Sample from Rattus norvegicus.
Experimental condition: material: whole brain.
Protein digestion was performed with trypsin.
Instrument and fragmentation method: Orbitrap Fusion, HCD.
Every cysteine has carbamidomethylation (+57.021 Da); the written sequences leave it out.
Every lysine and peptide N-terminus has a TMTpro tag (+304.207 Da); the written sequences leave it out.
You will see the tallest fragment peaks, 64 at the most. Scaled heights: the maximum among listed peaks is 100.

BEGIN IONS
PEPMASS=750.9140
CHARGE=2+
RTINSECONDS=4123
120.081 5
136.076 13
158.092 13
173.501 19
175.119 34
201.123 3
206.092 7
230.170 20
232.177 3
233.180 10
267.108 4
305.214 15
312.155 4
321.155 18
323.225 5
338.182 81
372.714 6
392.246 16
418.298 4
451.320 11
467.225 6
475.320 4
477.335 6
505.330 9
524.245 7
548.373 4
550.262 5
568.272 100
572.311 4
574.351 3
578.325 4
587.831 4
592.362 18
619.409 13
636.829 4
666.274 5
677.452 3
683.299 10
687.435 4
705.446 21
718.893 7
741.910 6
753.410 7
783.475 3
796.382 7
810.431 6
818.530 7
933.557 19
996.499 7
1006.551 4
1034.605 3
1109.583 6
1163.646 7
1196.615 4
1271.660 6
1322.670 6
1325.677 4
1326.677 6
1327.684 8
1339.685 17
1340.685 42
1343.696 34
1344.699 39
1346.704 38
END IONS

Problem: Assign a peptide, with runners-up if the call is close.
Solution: SLSLLDTEYR, probability 0.99

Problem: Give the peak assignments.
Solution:
568.272  y(4)
338.182  y(2)
175.119  y(1)
705.446  b(4)
933.557  b(6)
321.155  y(2)-NH3
592.362  b(3)
392.246  b(1)
305.214  tag ion
136.076  imm(Y)
158.092  y(1)-NH3
683.299  y(5)
505.330  b(2)
796.382  y(6)
996.499  y(8)
1163.646  b(8)
818.530  b(5)
741.910  precursor-H2O 2+
1109.583  y(9)
467.225  y(3)
477.335  a(2)
550.262  y(4)-H2O
666.274  y(5)-NH3
687.435  b(4)-H2O
201.123  internal LS
677.452  a(4)
574.351  b(3)-H2O
1034.605  b(7)

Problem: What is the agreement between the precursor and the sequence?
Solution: Against the calculated m/z of 750.9151, the error is -1.4 ppm.

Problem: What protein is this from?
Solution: Immunoglobulin superfamily member 21 (Igsf21, M0RAS4), residues 228 to 237.